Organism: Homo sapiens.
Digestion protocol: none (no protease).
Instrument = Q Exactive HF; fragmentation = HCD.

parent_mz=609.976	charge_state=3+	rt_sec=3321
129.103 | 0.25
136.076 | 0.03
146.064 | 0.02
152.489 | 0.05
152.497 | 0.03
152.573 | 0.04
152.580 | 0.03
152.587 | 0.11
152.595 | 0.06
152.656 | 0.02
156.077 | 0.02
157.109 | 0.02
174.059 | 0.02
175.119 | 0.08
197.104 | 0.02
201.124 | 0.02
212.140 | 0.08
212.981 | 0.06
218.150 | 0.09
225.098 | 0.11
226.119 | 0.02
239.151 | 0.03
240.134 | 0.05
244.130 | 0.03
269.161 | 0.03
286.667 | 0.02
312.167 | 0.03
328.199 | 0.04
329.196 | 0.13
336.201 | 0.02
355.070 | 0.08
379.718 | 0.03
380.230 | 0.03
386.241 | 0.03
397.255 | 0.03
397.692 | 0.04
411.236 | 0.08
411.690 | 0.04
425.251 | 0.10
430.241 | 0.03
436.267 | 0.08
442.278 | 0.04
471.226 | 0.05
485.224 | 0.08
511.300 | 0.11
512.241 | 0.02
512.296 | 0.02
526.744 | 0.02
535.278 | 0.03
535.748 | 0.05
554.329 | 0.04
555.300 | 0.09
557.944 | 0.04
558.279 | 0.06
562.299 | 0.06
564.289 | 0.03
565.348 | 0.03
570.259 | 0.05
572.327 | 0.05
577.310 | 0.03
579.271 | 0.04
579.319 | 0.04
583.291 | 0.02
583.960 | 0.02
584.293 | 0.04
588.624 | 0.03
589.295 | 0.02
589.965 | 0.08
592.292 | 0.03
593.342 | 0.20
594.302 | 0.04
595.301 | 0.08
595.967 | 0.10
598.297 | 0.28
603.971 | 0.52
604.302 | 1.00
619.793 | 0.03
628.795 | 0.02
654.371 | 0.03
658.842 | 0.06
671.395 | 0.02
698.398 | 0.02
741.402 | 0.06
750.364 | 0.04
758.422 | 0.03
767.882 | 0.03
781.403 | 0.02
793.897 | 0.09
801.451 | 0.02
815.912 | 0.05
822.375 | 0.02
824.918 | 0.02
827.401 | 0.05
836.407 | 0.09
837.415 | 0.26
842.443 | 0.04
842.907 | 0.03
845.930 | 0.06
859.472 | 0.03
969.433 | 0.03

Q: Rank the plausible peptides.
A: HSMRYFFTSVSRPGR
Chance of being right: 99%
Lower-ranked matches: n/a

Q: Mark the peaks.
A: precursor-NH3+++ (604.302), precursor-H2O+++ (603.971), y14-NH3++ (837.415), y3+ (329.196), b2+ (225.098), y13-NH3++ (793.897), y5-NH3+ (555.300), y1+ (175.119), b7++ (485.224), y11++ (658.842), y14++ (845.930), y7-NH3+ (741.402), b8++ (535.748), b9-H2O++ (570.259), y5+ (572.327), b14++ (827.401), b6++ (411.690), b12++ (750.364), y8-NH3+ (842.443), Y immonium (136.076), b7+ (969.433), y6-NH3+ (654.371), y13+++ (535.278), y8++ (430.241), y7+ (758.422), y7++ (379.718), y3-NH3+ (312.167), y14+++ (564.289), y10++ (577.310), b10-H2O++ (619.793), y8+ (859.472), b6+ (822.375), y6++ (336.201), a2+ (197.104), b8-H2O++ (526.744), b4+ (512.241), y6+ (671.395), y1-H2O+ (157.109), b10++ (628.795), y5++ (286.667)